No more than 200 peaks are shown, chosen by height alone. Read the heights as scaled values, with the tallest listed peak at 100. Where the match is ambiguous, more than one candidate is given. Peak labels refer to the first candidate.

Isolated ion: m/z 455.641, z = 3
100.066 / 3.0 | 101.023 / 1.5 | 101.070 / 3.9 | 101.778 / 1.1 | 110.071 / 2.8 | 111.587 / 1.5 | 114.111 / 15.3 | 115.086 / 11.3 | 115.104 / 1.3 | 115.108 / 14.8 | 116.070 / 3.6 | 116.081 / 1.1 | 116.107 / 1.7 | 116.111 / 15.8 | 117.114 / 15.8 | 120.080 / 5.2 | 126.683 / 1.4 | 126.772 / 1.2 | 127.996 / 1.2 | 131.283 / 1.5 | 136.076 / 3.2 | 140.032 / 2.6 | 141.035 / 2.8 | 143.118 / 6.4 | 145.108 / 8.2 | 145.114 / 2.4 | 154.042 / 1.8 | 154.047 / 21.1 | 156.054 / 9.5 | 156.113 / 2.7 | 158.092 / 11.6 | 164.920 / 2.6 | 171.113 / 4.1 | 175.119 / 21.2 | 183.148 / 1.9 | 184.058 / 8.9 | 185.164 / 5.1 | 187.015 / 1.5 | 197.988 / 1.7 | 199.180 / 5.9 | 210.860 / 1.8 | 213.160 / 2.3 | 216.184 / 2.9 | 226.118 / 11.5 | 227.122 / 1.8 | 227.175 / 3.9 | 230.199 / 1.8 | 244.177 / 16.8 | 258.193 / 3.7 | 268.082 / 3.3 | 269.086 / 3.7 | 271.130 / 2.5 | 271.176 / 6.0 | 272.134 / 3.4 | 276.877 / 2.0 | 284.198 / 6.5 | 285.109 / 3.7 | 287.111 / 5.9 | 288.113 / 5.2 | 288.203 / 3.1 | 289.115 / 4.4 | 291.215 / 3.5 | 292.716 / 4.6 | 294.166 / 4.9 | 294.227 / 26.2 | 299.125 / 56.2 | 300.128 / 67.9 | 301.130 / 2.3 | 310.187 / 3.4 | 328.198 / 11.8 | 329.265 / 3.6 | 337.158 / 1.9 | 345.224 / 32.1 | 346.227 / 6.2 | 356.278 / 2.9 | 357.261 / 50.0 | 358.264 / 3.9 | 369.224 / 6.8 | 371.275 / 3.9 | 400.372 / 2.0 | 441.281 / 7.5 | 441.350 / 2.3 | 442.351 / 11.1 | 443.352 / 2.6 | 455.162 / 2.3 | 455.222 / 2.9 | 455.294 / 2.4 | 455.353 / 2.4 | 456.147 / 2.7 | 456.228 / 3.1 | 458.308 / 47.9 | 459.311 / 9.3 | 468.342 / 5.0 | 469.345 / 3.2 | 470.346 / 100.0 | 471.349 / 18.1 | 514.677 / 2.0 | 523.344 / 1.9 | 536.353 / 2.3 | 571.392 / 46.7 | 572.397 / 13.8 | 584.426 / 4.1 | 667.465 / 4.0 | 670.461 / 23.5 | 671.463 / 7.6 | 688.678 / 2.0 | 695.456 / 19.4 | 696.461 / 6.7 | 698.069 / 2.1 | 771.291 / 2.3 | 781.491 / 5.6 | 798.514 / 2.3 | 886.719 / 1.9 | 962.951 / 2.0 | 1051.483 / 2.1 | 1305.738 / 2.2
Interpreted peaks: [(101.07, "immonium Q"), (114.11, "reporter"), (115.10, "reporter"), (115.11, "reporter"), (116.11, "reporter"), (116.11, "reporter"), (117.11, "reporter"), (143.12, "int LG-CO"), (145.11, "intact tag"), (158.09, "y1-NH3"), (171.11, "int LG"), (175.12, "y1"), (185.16, "int VL-CO"), (199.18, "int IL-CO"), (213.16, "int VL"), (216.18, "a1"), (226.12, "int PQ"), (227.12, "int PQ iso1"), (227.18, "int IL"), (244.18, "b1"), (271.18, "y2-NH3"), (284.20, "int LLG"), (288.20, "y2"), (328.20, "y3-NH3"), (329.27, "a2"), (345.22, "y3"), (346.23, "y3 iso1"), (357.26, "b2"), (358.26, "b2 iso1"), (441.28, "y4-NH3"), (442.35, "a3"), (443.35, "a3 iso1"), (458.31, "y4"), (459.31, "y4 iso1"), (470.35, "b3"), (471.35, "b3 iso1"), (571.39, "y5"), (572.40, "y5 iso1"), (667.47, "a5"), (670.46, "y6"), (671.46, "y6 iso1"), (695.46, "b5"), (696.46, "b5 iso1"), (781.49, "y7-NH3"), (798.51, "y7")]
Rank 1: [+144.1021]-VILPQVLLGLR 99%
Cleavages seen: 10 of 10; Organism: Mus musculus; Neutral mass: 1363.901 Da; Residues whose order the peaks leave open: none

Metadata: Sample organism: Mus musculus. The proteins underwent trypsin digestion. The measurements were made on Q Exactive.